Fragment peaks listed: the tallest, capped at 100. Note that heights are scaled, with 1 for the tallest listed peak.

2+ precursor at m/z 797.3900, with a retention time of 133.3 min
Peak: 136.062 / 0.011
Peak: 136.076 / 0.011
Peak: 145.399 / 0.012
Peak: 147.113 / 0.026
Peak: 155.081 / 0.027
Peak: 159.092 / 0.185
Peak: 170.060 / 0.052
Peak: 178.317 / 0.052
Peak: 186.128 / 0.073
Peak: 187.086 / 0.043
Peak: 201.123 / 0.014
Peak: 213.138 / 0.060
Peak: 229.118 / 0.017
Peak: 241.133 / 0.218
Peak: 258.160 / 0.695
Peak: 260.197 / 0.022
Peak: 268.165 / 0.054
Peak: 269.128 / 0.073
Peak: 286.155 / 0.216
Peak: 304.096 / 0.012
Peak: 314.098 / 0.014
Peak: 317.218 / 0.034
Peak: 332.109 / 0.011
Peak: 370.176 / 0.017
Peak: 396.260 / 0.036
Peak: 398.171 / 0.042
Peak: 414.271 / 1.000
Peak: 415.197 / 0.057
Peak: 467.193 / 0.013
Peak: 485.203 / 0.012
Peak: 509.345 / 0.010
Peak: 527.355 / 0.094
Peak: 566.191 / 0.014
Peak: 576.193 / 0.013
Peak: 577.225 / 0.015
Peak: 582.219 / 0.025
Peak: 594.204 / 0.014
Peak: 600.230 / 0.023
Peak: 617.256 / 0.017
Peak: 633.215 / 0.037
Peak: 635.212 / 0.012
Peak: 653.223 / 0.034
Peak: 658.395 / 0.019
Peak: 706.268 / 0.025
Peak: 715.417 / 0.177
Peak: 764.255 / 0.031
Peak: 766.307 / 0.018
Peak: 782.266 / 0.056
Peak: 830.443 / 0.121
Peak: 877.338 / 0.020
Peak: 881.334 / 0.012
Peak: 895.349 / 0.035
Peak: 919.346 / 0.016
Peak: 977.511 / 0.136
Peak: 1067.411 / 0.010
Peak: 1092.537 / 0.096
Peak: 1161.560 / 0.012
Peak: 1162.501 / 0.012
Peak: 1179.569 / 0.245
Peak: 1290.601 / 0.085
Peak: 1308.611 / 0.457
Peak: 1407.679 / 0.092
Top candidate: WVESDFDGMIPGLK
Chance of being right: 90%
Also possible: none close
Modifications: none
Molecular formula: C73H108N16O22S
Explained intensity: 78%
Bonds covered: 13 of 13
Measured neutral mass: 1592.765 Da
Order taken from the database: none
Fragment matches:
- 147.113: y1
- 155.081: PG internal
- 159.092: Imm-W
- 201.123: VE-CO internal
- 229.118: VE internal
- 258.160: a2
- 260.197: y2
- 268.165: IPG internal
- 286.155: b2
- 304.096: DGM internal
- 314.098: ESD-H2O internal
- 317.218: y3
- 332.109: ESD internal
- 396.260: y4-H2O
- 414.271: y4
- 415.197: b3
- 527.355: y5
- 617.256: b5
- 658.395: y6
- 715.417: y7
- 830.443: y8
- 977.511: y9
- 1067.411: b9
- 1092.537: y10
- 1161.560: y11-H2O
- 1179.569: y11
- 1290.601: y12-H2O
- 1308.611: y12
- 1407.679: y13

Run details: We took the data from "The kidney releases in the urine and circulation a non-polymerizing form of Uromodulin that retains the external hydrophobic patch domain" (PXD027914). The sample was digested using trypsin. Peptides were fragmented with HCD.